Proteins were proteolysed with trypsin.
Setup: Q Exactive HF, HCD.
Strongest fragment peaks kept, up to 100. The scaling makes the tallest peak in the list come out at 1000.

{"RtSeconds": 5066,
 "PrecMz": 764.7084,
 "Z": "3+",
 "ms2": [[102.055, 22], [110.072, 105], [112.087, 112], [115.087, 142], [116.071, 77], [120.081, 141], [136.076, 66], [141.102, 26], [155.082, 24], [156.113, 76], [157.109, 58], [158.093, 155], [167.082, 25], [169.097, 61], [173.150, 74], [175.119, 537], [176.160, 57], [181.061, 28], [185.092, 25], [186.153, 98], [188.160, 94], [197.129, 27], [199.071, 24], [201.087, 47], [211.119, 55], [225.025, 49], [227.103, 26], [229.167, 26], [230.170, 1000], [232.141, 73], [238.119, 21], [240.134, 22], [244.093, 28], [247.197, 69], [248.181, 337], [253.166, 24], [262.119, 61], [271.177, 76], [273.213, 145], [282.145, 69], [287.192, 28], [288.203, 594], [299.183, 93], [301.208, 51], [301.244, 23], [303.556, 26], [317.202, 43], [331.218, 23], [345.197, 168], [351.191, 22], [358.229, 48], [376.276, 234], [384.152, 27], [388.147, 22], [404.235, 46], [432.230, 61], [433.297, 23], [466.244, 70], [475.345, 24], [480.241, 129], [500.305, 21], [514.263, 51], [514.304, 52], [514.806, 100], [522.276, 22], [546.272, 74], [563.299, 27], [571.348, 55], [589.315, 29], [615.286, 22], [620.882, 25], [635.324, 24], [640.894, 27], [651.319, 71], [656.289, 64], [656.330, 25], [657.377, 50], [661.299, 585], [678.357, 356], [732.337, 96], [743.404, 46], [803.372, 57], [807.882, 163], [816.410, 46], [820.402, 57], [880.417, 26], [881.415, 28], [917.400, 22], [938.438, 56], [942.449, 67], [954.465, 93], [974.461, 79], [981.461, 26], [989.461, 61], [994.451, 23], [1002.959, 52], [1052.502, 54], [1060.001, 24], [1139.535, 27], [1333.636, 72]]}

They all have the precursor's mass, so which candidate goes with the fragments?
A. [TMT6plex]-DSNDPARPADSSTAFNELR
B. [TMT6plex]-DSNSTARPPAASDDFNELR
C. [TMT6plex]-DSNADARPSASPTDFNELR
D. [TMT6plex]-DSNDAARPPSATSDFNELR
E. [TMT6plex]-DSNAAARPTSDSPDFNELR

(D)
b and y ions matched in the spectrum: 14 for A, 11 for B, 16 for C, 22 for D and 11 for E.

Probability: 99%
Peak identities: 230.170 -> cleaved tag; 288.203 -> y2; 661.299 -> b4; 175.119 -> y1; 678.357 -> y5; 345.197 -> b1; 807.882 -> b14 2+; 158.093 -> y1-NH3; 120.081 -> imm. F; 480.241 -> b7 2+; 112.087 -> imm. R-NH3; 732.337 -> b5; 299.183 -> AAR internal; 974.461 -> y18 2+; 271.177 -> y2-NH3; 546.272 -> b3; 1333.636 -> y12; 282.145 -> PPS internal; 942.449 -> b7-NH3; 432.230 -> b2; 262.119 -> FN internal; 157.109 -> y1-H2O; 803.372 -> b6; 938.438 -> b16 2+; 1052.502 -> y9; 1002.959 -> b17 2+; 514.263 -> y4-NH3; 816.410 -> y15 2+; 404.235 -> a2; 317.202 -> a1; 244.093 -> NE internal; 881.415 -> b15 2+; 1139.535 -> y10; 981.461 -> y8; 880.417 -> y7; 185.092 -> PS internal; 167.082 -> PS-H2O internal; 656.330 -> b11 2+; 994.451 -> b17-NH3 2+; 388.147 -> SNDA internal; 102.055 -> imm. E